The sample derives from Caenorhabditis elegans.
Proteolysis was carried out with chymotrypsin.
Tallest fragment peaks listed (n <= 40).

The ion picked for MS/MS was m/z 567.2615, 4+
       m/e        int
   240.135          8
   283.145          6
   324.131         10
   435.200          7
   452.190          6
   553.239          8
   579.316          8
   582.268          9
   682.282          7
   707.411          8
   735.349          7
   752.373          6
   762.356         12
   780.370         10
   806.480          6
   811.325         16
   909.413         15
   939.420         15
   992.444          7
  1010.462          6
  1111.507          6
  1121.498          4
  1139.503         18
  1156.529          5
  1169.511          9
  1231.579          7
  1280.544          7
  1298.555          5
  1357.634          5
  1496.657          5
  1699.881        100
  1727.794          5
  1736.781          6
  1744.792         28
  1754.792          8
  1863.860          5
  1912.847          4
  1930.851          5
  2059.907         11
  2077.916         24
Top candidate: FYRDPTETEKEETGAHADVA - highly likely, 90%
Mods: none | Precursor error: -0.7 ppm | Share of listed intensity explained: 38% | Bonds covered: 7 of 19 | Organism: Caenorhabditis elegans
Identified fragments: 283.145 a2 | 324.131 internal HAD | 435.200 internal YRD | 582.268 b4 | 752.373 a6 | 762.356 b6-H2O | 780.370 b6 | 909.413 b7 | 992.444 b8-H2O | 1010.462 b8 | 1111.507 a9 | 1121.498 b9-H2O | 1139.503 b9 | 1357.634 y13 | 1736.781 b15-H2O | 1754.792 b15 | 2059.907 b18-H2O | 2077.916 b18